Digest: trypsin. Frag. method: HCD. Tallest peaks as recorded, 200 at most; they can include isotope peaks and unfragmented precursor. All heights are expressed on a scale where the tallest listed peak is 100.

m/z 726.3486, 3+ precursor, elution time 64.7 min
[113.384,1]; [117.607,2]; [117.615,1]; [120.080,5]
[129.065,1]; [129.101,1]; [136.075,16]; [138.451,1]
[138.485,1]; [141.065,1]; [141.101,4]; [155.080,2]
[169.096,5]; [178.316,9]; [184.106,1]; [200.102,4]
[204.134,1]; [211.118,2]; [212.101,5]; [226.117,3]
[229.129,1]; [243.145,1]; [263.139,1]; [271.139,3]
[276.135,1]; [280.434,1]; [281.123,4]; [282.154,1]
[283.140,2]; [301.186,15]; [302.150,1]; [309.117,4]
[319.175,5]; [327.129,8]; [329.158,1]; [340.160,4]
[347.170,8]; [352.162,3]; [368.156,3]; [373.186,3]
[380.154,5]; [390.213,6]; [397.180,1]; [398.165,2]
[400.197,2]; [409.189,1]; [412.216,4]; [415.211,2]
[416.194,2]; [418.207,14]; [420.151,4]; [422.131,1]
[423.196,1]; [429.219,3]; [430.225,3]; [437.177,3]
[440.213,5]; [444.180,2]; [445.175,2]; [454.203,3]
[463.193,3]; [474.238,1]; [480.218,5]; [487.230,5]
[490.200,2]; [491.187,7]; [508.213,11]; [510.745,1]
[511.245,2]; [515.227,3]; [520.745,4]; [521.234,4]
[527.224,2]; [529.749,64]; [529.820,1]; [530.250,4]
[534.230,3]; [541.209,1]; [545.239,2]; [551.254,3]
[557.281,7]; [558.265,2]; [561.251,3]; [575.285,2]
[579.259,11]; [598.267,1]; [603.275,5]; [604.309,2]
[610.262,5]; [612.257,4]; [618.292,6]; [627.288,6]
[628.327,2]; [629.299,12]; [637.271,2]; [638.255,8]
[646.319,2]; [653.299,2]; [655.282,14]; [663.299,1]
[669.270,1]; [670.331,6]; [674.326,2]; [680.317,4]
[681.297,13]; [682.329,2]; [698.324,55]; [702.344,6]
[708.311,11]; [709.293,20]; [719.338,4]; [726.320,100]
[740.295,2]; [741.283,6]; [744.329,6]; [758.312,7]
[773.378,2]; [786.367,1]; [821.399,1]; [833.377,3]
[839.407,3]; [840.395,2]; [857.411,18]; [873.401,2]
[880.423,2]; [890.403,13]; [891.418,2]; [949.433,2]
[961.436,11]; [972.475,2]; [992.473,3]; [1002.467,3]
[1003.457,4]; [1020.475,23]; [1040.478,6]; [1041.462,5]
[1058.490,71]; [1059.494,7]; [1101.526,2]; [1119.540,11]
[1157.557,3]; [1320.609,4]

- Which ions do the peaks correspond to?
  204.134 = y(2) +GK, 301.186 = y(3) +P, 618.292 = y(6) +GME, 719.338 = y(7) +T, 833.377 = y(8) +N, 890.403 = y(9) +G, 961.436 = y(10) +A, 1058.490 = y(11) +P, 529.749 = y(11)^2, 1157.557 = y(12) +V, 1320.609 = y(13) +Y, 880.423 = y(17)^2, 129.065 = b(2) +AG, 200.102 = b(3) +A, 347.170 = b(4) +F, 418.207 = b(5) +A, 629.299 = b(7) +PN, 744.329 = b(8) +D, 857.411 = b(9) +I, 1020.475 = b(10) +Y, 1119.540 = b(11) +V, 129.101 = y(1)-18, 412.216 = y(4)-18, 1040.478 = y(11)-18, 1041.462 = y(11)-17, 520.745 = y(11)-18^2, 521.234 = y(11)-17^2, 329.158 = b(4)-18, 400.197 = b(5)-18, 839.407 = b(9)-18, 840.395 = b(9)-17, 1002.467 = b(10)-18, 1003.457 = b(10)-17, 1101.526 = b(11)-18, 319.175 = a(4), 390.213 = a(5), 992.473 = a(10), 141.101 = int. AP-28, 155.080 = int. PG, 169.096 = int. AP, 184.106 = int. PN-28, 212.101 = int. PN, 226.117 = int. PAG, 263.139 = int. YV, 276.135 = int. GAF, 283.140 = int. APN, 327.129 = int. PND, 340.160 = int. PAGN, 398.165 = int. APND, 440.213 = int. PNDI, 603.275 = int. PNDIY, 702.344 = int. PNDIYV, 120.080 = imm. F, 136.075 = imm. Y, 530.250 = y(11)^2 iso1, 1059.494 = y(11) iso1

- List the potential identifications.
  AGAFAPNDIYVPAGNTGMEPGK
Match confidence: 0.99

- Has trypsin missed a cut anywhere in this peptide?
  Zero.